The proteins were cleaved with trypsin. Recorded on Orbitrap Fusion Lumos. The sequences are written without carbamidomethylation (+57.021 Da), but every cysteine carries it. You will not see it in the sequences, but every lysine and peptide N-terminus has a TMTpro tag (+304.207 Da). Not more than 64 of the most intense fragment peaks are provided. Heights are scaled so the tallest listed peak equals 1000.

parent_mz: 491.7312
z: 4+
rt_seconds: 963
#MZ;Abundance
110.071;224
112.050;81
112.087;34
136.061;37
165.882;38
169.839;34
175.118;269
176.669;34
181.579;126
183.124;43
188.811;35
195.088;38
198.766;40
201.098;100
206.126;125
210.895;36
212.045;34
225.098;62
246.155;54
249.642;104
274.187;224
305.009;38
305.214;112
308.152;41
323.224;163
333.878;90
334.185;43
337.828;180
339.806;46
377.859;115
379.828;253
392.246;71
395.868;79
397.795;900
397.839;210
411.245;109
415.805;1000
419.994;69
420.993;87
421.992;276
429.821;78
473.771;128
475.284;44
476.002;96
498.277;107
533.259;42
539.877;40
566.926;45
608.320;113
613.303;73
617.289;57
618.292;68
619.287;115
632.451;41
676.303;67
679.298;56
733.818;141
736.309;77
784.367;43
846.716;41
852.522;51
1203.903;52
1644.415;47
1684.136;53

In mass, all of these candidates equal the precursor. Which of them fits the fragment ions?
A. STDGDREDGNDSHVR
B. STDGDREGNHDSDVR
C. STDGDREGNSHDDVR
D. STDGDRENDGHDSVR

A, STDGDREDGNDSHVR.

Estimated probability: 99%
Marked peaks:
ion	m/z
imm(H)	110.071
imm(R-NH3)	112.087
y1	175.118
y3(2+)	206.126
y4(2+)	249.642
y2	274.187
tag ion	305.214
b1	392.246
y3	411.245
b2-H2O	475.284
y4	498.277
b7(2+)	533.259
b3	608.320
y5	613.303
b9(2+)	619.287
b10(2+)	676.303
b11(2+)	733.818
y13(2+)	736.309
y7	784.367